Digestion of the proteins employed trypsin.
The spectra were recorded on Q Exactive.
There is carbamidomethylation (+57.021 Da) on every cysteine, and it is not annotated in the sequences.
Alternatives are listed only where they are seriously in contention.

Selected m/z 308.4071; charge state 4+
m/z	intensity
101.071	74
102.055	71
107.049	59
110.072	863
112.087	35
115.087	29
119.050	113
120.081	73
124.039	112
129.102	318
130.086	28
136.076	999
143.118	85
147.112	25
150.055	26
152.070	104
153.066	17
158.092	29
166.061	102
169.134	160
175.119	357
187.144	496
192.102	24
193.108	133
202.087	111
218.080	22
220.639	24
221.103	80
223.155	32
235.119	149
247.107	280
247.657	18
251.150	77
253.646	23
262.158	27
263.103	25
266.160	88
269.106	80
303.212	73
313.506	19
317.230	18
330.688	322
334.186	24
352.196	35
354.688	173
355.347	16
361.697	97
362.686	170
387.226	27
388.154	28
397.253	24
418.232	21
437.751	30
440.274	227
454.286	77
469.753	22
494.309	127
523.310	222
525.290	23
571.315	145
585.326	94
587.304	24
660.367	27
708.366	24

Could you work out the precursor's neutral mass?
Neutral mass: 1229.599 Da; formula: (m/z − 1.00728) × 4.

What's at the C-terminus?
Arginine [R].

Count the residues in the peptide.
Its length is 9 residues.

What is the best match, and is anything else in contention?
EYTIHM[+15.9949]HKR 99%

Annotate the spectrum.
102.055 a1
110.072 immonium H
112.087 immonium R-17
136.076 immonium Y
158.092 y1-17
175.119 y1
220.639 y3(2+)
303.212 y2
313.506 y7(3+)
330.688 y5-64(2+)
334.186 internal TIH-18
352.196 internal TIH
362.686 y5(2+)
437.751 y7-64(2+)
440.274 y3
469.753 y7(2+)
523.310 y4-64
587.304 y4
660.367 y5-64

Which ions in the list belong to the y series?
y1, y2, y3, y4, y5 and y7.

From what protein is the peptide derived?
60s ribosomal protein (NCU08344, Q7RW15), residues 22 to 30.

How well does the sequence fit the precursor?
theoretical_mz=308.4067; error=+1.4 ppm.